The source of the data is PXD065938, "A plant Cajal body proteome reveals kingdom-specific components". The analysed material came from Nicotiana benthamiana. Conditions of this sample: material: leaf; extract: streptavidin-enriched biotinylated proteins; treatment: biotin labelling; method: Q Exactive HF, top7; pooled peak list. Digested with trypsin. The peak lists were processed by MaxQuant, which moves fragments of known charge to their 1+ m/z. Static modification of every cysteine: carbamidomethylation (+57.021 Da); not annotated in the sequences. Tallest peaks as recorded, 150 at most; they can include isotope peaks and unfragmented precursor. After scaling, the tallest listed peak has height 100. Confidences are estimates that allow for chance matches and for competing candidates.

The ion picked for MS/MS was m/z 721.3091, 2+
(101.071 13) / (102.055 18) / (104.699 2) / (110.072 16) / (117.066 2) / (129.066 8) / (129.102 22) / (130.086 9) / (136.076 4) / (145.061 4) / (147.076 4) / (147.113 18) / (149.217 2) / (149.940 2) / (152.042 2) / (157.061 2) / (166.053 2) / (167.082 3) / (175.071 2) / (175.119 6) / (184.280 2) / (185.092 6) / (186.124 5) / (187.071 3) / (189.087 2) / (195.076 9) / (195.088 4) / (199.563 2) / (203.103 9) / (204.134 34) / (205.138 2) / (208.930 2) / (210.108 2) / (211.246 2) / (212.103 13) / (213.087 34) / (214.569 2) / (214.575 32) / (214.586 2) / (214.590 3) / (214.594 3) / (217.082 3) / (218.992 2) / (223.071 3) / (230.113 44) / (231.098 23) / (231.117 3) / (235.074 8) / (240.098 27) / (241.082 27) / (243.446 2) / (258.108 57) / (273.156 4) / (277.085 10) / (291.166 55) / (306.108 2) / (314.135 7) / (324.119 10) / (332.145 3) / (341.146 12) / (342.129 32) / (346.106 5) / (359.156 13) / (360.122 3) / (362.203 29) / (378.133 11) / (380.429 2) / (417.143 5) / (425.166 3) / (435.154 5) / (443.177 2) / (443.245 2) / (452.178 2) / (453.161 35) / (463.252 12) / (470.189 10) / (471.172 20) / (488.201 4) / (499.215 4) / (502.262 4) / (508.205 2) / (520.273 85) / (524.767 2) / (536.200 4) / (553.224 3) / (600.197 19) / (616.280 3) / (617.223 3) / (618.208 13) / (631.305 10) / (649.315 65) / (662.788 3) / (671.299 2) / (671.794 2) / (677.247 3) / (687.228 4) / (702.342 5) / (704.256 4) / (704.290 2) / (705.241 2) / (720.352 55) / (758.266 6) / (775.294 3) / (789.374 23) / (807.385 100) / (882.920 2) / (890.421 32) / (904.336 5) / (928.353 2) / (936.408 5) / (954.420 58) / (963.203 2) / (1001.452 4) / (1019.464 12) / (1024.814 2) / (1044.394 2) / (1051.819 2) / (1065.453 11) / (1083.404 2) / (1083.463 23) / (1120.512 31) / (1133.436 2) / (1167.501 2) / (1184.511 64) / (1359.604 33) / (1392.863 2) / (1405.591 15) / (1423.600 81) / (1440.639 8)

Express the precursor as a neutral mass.
Multiplying (m/z − 1.00728) by 2 gives a neutral mass of 1440.604 Da.

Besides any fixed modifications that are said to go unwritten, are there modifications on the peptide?
Yes, record oxidation on M5.

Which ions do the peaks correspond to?
ion	m/z
y9	807.39
y6	520.27
y7	649.32
y12	1184.51
y10	954.42
b2	258.11
y3	291.17
a2	230.11
y2	204.13
internal ET-H2O	213.09
b3-NH3	342.13
y10-CH4SO	890.42
y12-CH4SO	1120.51
y4	362.20
b2-NH3	241.08
b2-H2O	240.10
y11	1083.46
internal ET	231.10
y9-H2O	789.37
y1-H2O	129.10
b4-NH3	471.17
imm(E)	102.06
y1	147.11
b3	359.16
a1	101.07
b5-NH3	618.21
y11-CH4SO	1019.46
b3-H2O	341.15
y5	463.25
y11-H2O	1065.45
internal TEM[+15.9949]	378.13
internal EM[+15.9949]	277.09
y7-H2O	631.31
b4-H2O	470.19
y1-NH3	130.09
internal ET-CO	203.10
internal M[+15.9949]S	235.07
internal EM[+15.9949]SA	435.15
y2-H2O	186.12
y10-H2O	936.41
y8-H2O	702.34
b8-H2O	904.34
y6-H2O	502.26
b4	488.20
y3-H2O	273.16
b6-H2O	704.26
internal SG	145.06
internal EG	187.07
internal TEM[+15.9949]-H2O	360.12
a2 13C	231.12
b5-H2O	617.22
b7-H2O	775.29
b6-NH3	705.24
b11-H2O	1133.44
y2 13C	205.14
internal SG-CO	117.07

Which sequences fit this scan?
QETEM[+15.9949]SAEGTASGK
Certainty: 99%
Other possibilities: nothing close